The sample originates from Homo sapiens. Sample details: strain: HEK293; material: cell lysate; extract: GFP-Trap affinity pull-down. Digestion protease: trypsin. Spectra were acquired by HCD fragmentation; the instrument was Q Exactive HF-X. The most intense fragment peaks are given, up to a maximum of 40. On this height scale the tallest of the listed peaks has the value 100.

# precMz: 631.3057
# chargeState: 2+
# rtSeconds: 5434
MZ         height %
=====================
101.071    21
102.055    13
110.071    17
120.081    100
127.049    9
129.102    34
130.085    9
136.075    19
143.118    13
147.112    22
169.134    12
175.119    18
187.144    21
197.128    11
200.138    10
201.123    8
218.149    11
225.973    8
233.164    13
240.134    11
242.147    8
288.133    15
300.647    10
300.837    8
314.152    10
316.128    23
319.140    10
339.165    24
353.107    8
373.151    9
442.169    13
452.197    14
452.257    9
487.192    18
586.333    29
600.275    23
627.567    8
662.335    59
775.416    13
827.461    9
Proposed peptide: [Gln->pyro-Glu]-QGFGNLPICMAK
P(correct): 99%
Modifications: cyclisation to pyroglutamate on the N-terminus
Elemental formula: C56H88N14O15S2
Calculated monoisotopic mass: 1260.5995 Da
Matched intensity: 58%
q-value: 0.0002
Observed mass: 1260.597 Da
Residues the ladder does not order: Q1-F3, P7-I8, C9-M10
Labelled peaks: 147.112 (y(1)+); 218.149 (y(2)+); 452.197 (y(4)+); 662.335 (y(6)+); 775.416 (y(7)+); 316.128 (b(3)+); 373.151 (b(4)+); 487.192 (b(5)+); 600.275 (b(6)+); 129.102 (y(1)-H2O+); 130.085 (y(1)-NH3+); 200.138 (y(2)-H2O+); 201.123 (y(2)-NH3+); 288.133 (a(3)+); 314.152 (int(PIC)); 319.140 (int(FGN)); 101.071 (imm(Q)); 120.081 (imm(F))